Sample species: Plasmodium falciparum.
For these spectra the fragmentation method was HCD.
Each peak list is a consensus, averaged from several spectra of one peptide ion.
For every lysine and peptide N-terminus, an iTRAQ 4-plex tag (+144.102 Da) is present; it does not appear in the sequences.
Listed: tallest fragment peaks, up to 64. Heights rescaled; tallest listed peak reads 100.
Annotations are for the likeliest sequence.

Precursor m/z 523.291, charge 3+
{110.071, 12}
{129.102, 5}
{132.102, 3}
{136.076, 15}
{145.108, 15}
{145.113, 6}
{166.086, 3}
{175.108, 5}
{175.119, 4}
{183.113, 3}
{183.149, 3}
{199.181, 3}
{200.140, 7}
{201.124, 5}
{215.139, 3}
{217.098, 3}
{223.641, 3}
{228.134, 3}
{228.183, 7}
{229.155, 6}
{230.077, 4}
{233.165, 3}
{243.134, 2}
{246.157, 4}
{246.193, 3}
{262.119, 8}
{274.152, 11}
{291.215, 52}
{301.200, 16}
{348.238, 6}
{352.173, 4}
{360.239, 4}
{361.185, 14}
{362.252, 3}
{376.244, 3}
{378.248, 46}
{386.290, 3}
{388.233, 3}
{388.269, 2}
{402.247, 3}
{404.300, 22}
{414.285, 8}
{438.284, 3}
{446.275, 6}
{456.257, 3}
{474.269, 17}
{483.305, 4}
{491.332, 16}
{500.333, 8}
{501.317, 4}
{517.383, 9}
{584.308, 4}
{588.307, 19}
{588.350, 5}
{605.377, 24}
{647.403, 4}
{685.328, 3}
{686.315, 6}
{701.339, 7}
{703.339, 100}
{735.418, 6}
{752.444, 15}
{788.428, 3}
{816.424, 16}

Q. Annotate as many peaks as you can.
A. 378.248 y2, 491.332 y3, 605.377 y4, 752.444 y5, 274.152 b1, 361.185 b2, 474.269 b3, 588.307 b4, 703.339 b5, 816.424 b6, 360.239 y2-H2O, 588.350 y4-NH3, 735.418 y5-NH3, 456.257 b3-H2O, 685.328 b5-H2O, 686.315 b5-NH3, 246.157 a1, 446.275 a3, 788.428 a6, 183.113 int. SL-H2O, 200.140 int. LN-CO, 201.124 int. SL, 228.134 int. LN, 230.077 int. ND, 262.119 int. FN, 386.290 int. IK, 500.333 int. NIK, 647.403 int. FNIK, 145.108 whole tag

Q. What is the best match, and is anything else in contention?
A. ESLNDLFNIKS
Estimated probability: 99%

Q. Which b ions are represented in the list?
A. b1, b2, b3, b4, b5 and b6.

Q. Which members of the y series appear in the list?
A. y2, y3, y4 and y5.

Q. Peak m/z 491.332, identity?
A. The ion observed at m/z 491.332 is y3. It represents the last 3 residues (IKS), charge 1+.